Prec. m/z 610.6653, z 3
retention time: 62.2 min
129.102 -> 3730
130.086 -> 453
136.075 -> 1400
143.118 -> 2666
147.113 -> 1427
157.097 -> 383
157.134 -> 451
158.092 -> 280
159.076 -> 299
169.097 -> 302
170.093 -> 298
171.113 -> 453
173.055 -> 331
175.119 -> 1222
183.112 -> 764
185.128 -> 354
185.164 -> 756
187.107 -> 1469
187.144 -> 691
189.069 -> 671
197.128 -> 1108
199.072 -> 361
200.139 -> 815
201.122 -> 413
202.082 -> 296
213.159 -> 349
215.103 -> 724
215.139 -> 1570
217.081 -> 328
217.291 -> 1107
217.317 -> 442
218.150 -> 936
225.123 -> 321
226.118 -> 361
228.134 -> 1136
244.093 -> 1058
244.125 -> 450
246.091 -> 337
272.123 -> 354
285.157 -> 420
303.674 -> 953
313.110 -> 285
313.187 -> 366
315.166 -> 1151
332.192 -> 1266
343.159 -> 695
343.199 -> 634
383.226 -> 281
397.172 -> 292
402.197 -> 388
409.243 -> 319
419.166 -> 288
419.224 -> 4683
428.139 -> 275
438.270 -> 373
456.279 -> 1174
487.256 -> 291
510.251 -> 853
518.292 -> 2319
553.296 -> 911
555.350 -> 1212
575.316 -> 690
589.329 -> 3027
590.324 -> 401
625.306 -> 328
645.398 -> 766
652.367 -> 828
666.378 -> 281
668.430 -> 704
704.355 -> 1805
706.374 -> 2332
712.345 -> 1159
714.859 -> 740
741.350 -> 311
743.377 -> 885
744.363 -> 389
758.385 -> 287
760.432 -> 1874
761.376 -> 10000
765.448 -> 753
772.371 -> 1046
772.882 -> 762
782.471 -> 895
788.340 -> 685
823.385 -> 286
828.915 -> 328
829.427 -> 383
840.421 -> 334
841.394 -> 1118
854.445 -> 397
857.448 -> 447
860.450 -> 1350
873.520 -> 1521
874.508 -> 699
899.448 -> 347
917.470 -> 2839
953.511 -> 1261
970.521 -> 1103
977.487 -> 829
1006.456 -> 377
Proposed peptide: VDKIVLNMGVGDAVSNAK
Posterior probability: 99%
Mods: none; Molecular formula: C78H136N22O26S; Bond coverage: 16 of 17; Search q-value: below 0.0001
Marked peaks:
129.10 y1-H2O
130.09 y1-NH3
143.12 internal AV-CO
147.11 y1
157.10 internal GV
171.11 internal AV
173.06 internal GD
185.16 internal IV-CO
187.11 a2
189.07 internal MG
200.14 y2-H2O
201.12 y2-NH3
202.08 internal SN
213.16 internal IV
215.10 b2
218.15 y2
228.13 internal LN
244.09 internal GDA
246.09 internal NM
272.12 internal VGD
315.17 y3-NH3
332.19 y3
343.16 internal VGDA
343.20 b3
383.23 b7-NH3(2+)
402.20 y4-NH3
419.22 y4
438.27 b4-H2O
456.28 b4
518.29 y5
555.35 b5
589.33 y6
668.43 b6
704.36 y7
706.37 b14(2+)
743.38 y8-H2O
744.36 y8-NH3
761.38 y8
765.45 b7-NH3
782.47 b7
857.45 y17-NH3(2+)
860.45 y9
899.45 y10-H2O
917.47 y10
953.51 b9-NH3
970.52 b9
Likely co-fragmented peptide: LAQYVLSSEESSEYVK, charge 3, m/z 611.30; its peaks: b2 185.13, b3 313.19, y3 409.24, b5 575.32, y6 712.35, y7 841.39

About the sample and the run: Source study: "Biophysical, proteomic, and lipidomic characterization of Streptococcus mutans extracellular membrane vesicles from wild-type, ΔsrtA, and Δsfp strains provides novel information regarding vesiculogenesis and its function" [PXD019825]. The sample under study is from Streptococcus mutans serotype C. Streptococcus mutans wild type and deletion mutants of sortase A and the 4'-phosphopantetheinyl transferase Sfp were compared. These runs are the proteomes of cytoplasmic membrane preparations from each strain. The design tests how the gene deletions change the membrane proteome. Recorded for this sample: material: cytoplasmic membrane; medium: Terleckyj defined medium; genotype: wild type. Proteolytic enzyme: trypsin. Instrument used: Q Exactive HF.